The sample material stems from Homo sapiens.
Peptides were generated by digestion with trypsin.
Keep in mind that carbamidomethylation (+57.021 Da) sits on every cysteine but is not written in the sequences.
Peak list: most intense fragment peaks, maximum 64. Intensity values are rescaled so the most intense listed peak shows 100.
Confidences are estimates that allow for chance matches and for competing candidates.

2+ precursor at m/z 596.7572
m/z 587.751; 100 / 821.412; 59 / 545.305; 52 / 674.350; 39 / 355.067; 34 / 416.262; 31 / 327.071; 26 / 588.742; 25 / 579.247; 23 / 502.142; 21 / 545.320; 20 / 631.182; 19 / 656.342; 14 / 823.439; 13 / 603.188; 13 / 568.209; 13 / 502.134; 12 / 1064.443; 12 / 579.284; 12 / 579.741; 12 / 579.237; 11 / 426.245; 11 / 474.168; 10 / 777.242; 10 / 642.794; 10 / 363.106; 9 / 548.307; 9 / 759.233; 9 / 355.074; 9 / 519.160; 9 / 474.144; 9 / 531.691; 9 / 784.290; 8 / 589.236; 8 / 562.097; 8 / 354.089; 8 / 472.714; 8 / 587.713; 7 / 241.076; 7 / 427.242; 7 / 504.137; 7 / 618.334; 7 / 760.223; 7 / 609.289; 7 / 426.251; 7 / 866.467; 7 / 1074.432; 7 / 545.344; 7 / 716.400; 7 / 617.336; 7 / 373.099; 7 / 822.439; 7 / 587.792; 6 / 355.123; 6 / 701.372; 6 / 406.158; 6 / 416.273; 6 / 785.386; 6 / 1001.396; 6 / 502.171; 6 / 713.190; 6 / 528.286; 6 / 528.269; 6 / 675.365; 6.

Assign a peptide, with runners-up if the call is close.
QY[+79.9663]FEEIQR (almost certain, 99%)

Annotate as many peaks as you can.
| m/z | ion |
|---|---|
| 587.751 | precursor-H2O^2 |
| 821.412 | y6 |
| 545.305 | y4 |
| 674.350 | y5 |
| 355.067 | b2-NH3 |
| 416.262 | y3 |
| 631.182 | b4-NH3 |
| 656.342 | y5-H2O |
| 502.134 | b3-NH3 |
| 1064.443 | y7 |
| 777.242 | b5 |
| 759.233 | b5-H2O |
| 519.160 | b3 |
| 354.089 | b2-H2O |
| 760.223 | b5-NH3 |
| 406.158 | int(FEE) |
| 528.269 | y4-NH3 |

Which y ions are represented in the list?
y3, y4, y5, y6 and y7.

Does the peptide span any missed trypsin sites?
The peptide contains none.

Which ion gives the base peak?
The ion at m/z 587.751 is precursor-H2O^2, corresponding to the whole peptide after loss of water.

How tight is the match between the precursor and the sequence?
With a calculated m/z of 596.7554, the error comes to +3.1 ppm.